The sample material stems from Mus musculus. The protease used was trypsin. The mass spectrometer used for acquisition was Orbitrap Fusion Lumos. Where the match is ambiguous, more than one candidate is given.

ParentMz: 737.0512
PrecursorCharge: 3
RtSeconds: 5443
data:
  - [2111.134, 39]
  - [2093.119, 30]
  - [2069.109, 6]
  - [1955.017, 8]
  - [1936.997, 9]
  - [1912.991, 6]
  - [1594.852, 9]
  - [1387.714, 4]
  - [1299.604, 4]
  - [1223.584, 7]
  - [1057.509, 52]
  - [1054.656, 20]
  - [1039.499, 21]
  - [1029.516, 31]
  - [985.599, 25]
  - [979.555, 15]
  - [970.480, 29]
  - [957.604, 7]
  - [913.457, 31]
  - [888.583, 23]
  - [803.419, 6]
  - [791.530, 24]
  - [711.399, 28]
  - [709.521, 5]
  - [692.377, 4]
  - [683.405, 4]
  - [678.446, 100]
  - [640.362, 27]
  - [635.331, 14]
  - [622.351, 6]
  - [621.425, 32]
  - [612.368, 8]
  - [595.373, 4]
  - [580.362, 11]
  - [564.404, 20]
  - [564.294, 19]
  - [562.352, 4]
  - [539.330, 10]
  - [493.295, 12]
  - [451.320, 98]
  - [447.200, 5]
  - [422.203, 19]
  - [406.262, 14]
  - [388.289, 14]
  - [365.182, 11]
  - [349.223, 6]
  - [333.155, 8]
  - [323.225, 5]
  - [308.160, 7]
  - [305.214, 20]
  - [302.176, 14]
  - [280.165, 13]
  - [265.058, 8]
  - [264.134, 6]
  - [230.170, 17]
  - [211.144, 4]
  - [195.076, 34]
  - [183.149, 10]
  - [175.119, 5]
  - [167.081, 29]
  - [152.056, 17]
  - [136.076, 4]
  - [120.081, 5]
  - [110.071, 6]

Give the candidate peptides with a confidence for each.
- [TMTpro]-TSFASDGSPS[Phospho]PLGGIK[TMTpro] - 99%

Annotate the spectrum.
y1: 451.320
y2: 564.404
y3: 621.425
y4: 678.446
y5: 791.530
y6: 888.583
b1: 406.262
b2: 493.295
b3: 640.362
b4: 711.399
b6: 913.457
b7: 970.480
b8: 1057.509
y7-H3PO4: 957.604
y8-H3PO4: 1054.656
b3-H2O: 622.351
b8-H2O: 1039.499
b10-H3PO4: 1223.584
a3: 612.368
a4: 683.405
a8: 1029.516
int. PL-CO: 183.149
int. PL: 211.144
int. PS[Phospho]: 265.058
Imm-F: 120.081
cleaved tag: 305.214

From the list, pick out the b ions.
b1, b2, b3, b4, b6, b7 and b8.